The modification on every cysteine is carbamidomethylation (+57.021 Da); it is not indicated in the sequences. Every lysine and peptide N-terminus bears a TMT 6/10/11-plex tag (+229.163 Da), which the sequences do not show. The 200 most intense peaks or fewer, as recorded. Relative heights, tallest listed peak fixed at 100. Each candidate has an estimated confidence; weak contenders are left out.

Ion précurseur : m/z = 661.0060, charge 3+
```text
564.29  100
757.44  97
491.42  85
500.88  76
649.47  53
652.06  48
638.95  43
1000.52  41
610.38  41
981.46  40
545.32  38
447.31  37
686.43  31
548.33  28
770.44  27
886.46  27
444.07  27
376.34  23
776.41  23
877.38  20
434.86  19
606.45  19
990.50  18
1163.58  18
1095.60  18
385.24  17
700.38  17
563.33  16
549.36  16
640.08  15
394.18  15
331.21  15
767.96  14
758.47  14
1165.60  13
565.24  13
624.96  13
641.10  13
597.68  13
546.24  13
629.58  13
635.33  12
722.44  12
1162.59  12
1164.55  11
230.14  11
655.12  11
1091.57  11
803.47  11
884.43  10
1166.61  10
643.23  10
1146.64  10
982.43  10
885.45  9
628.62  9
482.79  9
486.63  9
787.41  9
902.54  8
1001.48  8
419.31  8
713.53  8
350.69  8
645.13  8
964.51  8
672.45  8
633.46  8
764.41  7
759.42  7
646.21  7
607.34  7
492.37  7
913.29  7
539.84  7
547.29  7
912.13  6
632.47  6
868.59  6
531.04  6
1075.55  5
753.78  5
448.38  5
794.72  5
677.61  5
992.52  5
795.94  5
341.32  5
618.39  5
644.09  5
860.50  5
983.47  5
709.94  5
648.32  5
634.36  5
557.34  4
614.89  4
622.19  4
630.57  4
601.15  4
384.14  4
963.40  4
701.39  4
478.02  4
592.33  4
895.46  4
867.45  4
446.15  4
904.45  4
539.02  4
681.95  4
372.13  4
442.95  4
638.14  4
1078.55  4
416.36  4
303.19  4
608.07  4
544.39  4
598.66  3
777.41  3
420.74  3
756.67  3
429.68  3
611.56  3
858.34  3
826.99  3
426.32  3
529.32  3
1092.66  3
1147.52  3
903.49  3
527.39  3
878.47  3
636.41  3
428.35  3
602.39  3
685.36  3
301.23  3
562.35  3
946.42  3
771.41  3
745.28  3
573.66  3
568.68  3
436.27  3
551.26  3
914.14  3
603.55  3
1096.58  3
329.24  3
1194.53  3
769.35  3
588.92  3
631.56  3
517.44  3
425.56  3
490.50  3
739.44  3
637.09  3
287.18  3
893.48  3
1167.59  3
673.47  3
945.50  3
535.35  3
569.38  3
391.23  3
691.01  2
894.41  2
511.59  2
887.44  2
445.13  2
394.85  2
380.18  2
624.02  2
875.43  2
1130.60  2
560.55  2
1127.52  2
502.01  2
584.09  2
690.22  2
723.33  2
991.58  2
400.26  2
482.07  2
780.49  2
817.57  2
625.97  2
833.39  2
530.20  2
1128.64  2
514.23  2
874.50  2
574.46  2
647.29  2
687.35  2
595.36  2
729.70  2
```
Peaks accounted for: y1+ 376.34, y2+ 447.31, y3+ 610.38, y4+ 770.44, y5+ 884.43, y6+ 981.46, y6++ 491.42, y7+ 1095.60, y7++ 548.33, b3+ 563.33, b4+ 700.38, b4++ 350.69, b5+ 787.41, b5++ 394.18, b6+ 886.46, b6++ 444.07, b7+ 1000.52, b7++ 500.88, b9++ 606.45, b10++ 686.43, b3-H2O+ 545.32, b6-H2O++ 434.86, prec-H2O+++ 655.12, y3+ M+1 611.56, b4+ M+1 701.39, y4+ M+1 771.41, b6+ M+1 887.44, y6+ M+1 982.43, b7+ M+1 1001.48, y7+ M+1 1096.58
Best hit: FAN(deam)HSVNPNCYAK - confident, 98%
Matched intensity: 36%
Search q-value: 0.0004
Precursor neutral mass: 1979.996 Da
Residues the ladder does not order: F1-N3

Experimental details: The sample material stems from Homo sapiens. Sample conditions: run type: fraction series; strain: Jurkat; material: cells; health: T-cell acute lymphoblastic leukemia cell line; time: 4 hours; tmt channels: vehicle (DMSO) x3, ALV1 1 µM, ALV2 1 µM; fraction: 3. The peptides come from proteins digested with trypsin. Instrument: Orbitrap Fusion Lumos, CID. The fragment scans are low resolution (about ±0.5 m/z).